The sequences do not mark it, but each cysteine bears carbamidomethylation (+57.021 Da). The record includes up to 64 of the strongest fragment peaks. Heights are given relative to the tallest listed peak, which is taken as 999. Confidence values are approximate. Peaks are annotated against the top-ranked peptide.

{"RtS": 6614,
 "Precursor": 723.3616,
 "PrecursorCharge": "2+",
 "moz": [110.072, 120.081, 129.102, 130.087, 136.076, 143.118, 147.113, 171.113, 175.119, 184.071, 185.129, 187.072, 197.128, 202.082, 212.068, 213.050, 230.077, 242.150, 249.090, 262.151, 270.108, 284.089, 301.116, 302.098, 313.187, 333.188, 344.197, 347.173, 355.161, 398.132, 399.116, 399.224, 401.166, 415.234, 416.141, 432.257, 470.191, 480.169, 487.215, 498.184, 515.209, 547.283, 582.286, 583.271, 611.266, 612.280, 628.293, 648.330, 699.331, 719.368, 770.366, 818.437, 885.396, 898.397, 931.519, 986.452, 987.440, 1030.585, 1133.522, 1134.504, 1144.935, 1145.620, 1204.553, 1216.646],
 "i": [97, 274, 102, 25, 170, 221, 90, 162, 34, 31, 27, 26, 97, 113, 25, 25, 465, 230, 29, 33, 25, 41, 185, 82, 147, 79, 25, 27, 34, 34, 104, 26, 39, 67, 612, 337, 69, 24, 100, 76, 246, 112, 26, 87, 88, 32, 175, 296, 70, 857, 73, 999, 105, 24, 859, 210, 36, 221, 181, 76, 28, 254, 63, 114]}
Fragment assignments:
175.119  y(1) +R
262.151  y(2) +S
333.188  y(3) +A
432.257  y(4) +V
547.283  y(5) +D
648.330  y(6) +T
719.368  y(7) +A
818.437  y(8) +V
931.519  y(9) +L
1030.585  y(10) +V
1145.620  y(11) +D
1216.646  y(12) +A
230.077  b(2) +ND
301.116  b(3) +A
416.141  b(4) +D
515.209  b(5) +V
628.293  b(6) +L
415.234  y(4)-NH3
212.068  b(2)-H2O
213.050  b(2)-NH3
284.089  b(3)-NH3
398.132  b(4)-H2O
399.116  b(4)-NH3
498.184  b(5)-NH3
611.266  b(6)-NH3
202.082  a(2)
487.215  a(5)
143.118  VA-CO internal
171.113  VA internal
187.072  DA internal
302.098  DAD internal
399.224  ADVL internal
401.166  DADV internal
Peptide: NDADVLVATDVASR
Match probability: 0.90
Mods: none; Molecular formula: C59H100N18O24; Theoretical neutral mass: 1444.7158 Da; Matched intensity: 74%; Cleavages seen: 12 of 13; Organism: Helicobacter pylori; Measured neutral mass: 1444.709 Da

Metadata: The sample: organism: Helicobacter pylori. Digestion protease: trypsin.